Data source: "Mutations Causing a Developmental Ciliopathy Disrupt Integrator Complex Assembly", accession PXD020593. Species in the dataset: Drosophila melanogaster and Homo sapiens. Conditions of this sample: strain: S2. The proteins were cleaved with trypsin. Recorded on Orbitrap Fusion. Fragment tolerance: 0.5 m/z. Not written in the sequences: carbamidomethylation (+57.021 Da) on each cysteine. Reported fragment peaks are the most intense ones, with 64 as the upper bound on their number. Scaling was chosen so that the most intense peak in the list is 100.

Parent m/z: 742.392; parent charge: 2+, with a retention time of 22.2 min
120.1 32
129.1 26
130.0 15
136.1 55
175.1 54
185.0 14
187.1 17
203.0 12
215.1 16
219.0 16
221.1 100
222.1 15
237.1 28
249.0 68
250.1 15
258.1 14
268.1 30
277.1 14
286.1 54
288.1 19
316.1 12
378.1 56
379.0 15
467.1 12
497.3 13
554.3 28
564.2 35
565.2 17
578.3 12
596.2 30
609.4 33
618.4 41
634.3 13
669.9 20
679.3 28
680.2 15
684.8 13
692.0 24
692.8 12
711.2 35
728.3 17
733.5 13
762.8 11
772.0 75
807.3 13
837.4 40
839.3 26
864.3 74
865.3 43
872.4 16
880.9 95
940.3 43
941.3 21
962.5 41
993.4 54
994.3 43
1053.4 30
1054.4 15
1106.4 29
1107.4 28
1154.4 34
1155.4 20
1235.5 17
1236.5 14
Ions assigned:
ion	m/z
y1	175.1
y2	288.1
y4	564.2
y5	679.3
y6	807.3
y7	864.3
y8	993.4
y8(2+)	497.3
y9	1106.4
y10	1235.5
y10(2+)	618.4
y11(2+)	692.0
b2	249.0
b3	378.1
a2	221.1
precursor-H2O(2+)	733.5
F immonium	120.1
Y immonium	136.1
b3 M+1	379.0
y4 M+1	565.2
y5 M+1	680.2
y7 M+1	865.3
y8 M+1	994.3
y10 M+1	1236.5
Top hit: TFELEGKDYILR (0.99)
Formula: C68H106N16O21 | Protein match: Cathepsin D (cathD, Q7K485) | Protein positions: 328-339 | Taxon: Drosophila melanogaster | Precursor neutral mass: 1482.769 Da | Order taken from the database: Y9-I10